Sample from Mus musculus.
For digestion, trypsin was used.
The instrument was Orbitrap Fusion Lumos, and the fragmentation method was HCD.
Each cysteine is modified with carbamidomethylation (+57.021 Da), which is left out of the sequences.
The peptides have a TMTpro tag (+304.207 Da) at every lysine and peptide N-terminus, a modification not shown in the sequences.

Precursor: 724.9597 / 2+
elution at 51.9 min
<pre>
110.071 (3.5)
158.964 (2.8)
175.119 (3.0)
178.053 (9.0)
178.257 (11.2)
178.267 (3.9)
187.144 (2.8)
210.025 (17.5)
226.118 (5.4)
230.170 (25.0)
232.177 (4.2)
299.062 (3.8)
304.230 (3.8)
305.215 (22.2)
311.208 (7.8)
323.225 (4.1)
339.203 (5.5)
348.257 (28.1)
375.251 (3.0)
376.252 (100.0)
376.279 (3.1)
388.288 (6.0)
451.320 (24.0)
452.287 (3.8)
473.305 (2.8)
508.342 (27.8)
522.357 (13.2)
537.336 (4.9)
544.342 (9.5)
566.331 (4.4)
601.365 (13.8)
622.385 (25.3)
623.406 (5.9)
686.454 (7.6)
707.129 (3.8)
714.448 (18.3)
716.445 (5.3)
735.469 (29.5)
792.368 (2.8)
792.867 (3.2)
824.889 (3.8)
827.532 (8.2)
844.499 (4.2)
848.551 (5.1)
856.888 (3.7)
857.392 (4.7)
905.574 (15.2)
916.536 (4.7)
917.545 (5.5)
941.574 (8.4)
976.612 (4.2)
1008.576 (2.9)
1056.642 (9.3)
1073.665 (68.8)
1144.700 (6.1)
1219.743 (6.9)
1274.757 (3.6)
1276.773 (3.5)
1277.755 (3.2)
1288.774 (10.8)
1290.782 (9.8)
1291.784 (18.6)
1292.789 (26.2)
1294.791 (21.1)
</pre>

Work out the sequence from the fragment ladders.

The neutral mass of the precursor (m/z 724.9597, 2+) is 1447.905 Da.

y fragments, read from the C-terminus, starting with one water and one proton (19.018):
y1 451.320: +432.302 = K(+304.21)
y2 508.342: +57.022 = G
y3 622.385: +114.043 = N
y4 735.469: +113.084 = L/I
y5 848.551: +113.082 = L/I
y6 905.574: +57.023 = G
y7 976.612: +71.038 = A
y8 1073.665: +97.053 = P
Subtract the last y ion from the whole peptide (MH+): 375.25 = A with the terminal +304.21

In the b series, reading runs from the N-terminus and begins at a proton (1.007):
b1 376.252: +375.245 = A with the terminal +304.21
b2 473.305: +97.053 = P
b3 544.342: +71.037 = A
b4 601.365: +57.023 = G
b5 714.448: +113.083 = L/I
b6 827.532: +113.084 = L/I
b7 941.574: +114.042 = N
From: last b ion; to: whole peptide (MH+ - H2O); difference: 489.33 = a gap consistent with G + K(+304.21)

The assignment is APAGILNGK, and calculation gives its mass as 1447.901 Da. The steps do not tell L from I, so the letters chosen there are not shown by the ladders.

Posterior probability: 0.99
Explained peaks:
226.12  int. PAG
305.22  tag ion
339.20  int. PAGI
348.26  a1
376.25  b1
451.32  y1
452.29  int. PAGIL
473.31  b2
508.34  y2
537.34  y8(2+)
544.34  b3
566.33  int. PAGILN
601.37  b4
622.39  y3
686.45  a5
714.45  b5
716.45  p-17(2+)
735.47  y4
827.53  b6
848.55  y5
905.57  y6
941.57  b7
976.61  y7
1056.64  y8-17
1073.67  y8